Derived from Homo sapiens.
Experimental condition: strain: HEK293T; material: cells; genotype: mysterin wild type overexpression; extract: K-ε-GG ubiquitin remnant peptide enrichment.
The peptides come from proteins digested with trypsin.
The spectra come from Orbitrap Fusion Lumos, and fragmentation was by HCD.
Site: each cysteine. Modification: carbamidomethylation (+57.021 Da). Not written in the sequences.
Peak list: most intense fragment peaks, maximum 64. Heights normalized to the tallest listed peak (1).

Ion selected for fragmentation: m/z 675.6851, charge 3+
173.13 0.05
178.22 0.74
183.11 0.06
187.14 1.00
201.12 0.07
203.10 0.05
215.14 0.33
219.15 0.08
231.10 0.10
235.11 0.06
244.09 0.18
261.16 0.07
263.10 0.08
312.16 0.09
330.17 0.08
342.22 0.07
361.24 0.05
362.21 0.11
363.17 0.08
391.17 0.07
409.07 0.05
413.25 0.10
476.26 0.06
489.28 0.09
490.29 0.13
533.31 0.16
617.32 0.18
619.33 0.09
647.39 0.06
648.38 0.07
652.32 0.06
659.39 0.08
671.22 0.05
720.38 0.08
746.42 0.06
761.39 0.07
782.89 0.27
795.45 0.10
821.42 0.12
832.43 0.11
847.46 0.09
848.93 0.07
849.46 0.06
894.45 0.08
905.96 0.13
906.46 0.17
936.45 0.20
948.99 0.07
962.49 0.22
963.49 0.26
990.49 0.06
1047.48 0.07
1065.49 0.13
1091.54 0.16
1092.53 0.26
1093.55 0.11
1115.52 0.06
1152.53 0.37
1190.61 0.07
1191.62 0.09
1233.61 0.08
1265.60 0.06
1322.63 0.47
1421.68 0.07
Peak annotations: 361.24 is y3, 490.29 is y4, 619.33 is y5, 720.38 is y6, 821.42 is y7, 936.45 is y8, 1065.49 is y9, 1152.53 is y10, 1265.60 is y11, 1322.63 is y12, 782.89 is y13++, 832.43 is y14++, 905.96 is y15++, 962.49 is y16++, 215.14 is b2, 362.21 is b3, 1047.48 is y9-H2O, 187.14 is a2, 173.13 is internal LS-CO, 183.11 is internal LS-H2O, 201.12 is internal LS, 231.10 is internal TE, 261.16 is internal LF, 312.16 is internal LSE-H2O, 330.17 is internal LSE, 342.22 is internal VK[+114.0429], 413.25 is internal K[+114.0429]GL, 489.28 is internal FVK[+114.0429], 906.46 is y15++ M+1
Possible identities:
  TLFVK[+114.0429]GLSEDTTEETLK | 99%
Chemical formula: C88H145N21O33
Precursor mass error: +1.0 ppm
Matched intensity: 56%
Bond coverage: 14 of 16
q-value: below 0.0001
Protein: Nucleolin (NCL, P19338)
Protein positions: 573-589
Order taken from the database: T15-K17